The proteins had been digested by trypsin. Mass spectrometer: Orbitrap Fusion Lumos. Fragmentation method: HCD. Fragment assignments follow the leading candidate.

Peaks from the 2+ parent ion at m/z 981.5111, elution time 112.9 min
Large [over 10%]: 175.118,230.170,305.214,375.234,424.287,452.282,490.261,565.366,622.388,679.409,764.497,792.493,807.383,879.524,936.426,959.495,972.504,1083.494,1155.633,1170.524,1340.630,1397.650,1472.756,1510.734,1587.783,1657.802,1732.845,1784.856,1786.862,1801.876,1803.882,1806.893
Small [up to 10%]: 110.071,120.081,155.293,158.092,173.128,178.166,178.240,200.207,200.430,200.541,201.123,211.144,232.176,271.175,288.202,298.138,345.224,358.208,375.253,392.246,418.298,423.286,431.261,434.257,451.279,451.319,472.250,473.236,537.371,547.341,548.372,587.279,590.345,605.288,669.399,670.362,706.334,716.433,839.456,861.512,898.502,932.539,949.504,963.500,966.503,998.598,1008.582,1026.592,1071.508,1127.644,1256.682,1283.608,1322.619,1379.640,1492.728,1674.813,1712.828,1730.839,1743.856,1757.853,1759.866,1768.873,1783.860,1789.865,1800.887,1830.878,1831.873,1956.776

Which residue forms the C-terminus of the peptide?
Residue: arginine (R).

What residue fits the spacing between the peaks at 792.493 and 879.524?
Measured gap 87.031 versus residue mass 87.032: a match to serine (S).

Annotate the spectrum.
* 175.118 = y1 +R
* 288.202 = y2 +L
* 375.234 = y3 +S
* 490.261 = y4 +D
* 605.288 = y5 +D
* 706.334 = y6 +T
* 807.383 = y7 +T
* 936.426 = y8 +E
* 1083.494 = y9 +F
* 1170.524 = y10 +S
* 1283.608 = y11 +L
* 1340.630 = y12 +G
* 1397.650 = y13 +G
* 1510.734 = y14 +I
* 452.282 = b1 +[TMTpro]-F
* 565.366 = b2 +I
* 622.388 = b3 +G
* 679.409 = b4 +G
* 792.493 = b5 +L
* 879.524 = b6 +S
* 1026.592 = b7 +F
* 1155.633 = b8 +E
* 1256.682 = b9 +T
* 1472.756 = b11 +TD
* 1587.783 = b12 +D
* 1674.813 = b13 +S
* 158.092 = y1-NH3
* 271.175 = y2-NH3
* 358.208 = y3-NH3
* 472.250 = y4-H2O
* 473.236 = y4-NH3
* 587.279 = y5-H2O
* 1322.619 = y12-H2O
* 1379.640 = y13-H2O
* 1492.728 = y14-H2O
* 861.512 = b6-H2O
* 1008.582 = b7-H2O
* 424.287 = a1
* 537.371 = a2
* 764.497 = a5
* 998.598 = a7
* 1127.644 = a8
* 972.504 = precursor-H2O(2+)
* 173.128 = int. LS-CO
* 201.123 = int. LS
* 120.081 = imm. F
* 305.214 = tag ion

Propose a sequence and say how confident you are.
[TMTpro]-FIGGLSFETTDDSLR
Confidence in the match: near certain, 99%

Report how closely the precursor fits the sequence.
Calculation gives m/z 981.5106, hence an error of +0.5 ppm.

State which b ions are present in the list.
b1, b2, b3, b4, b5, b6, b7, b8, b9, b11, b12 and b13.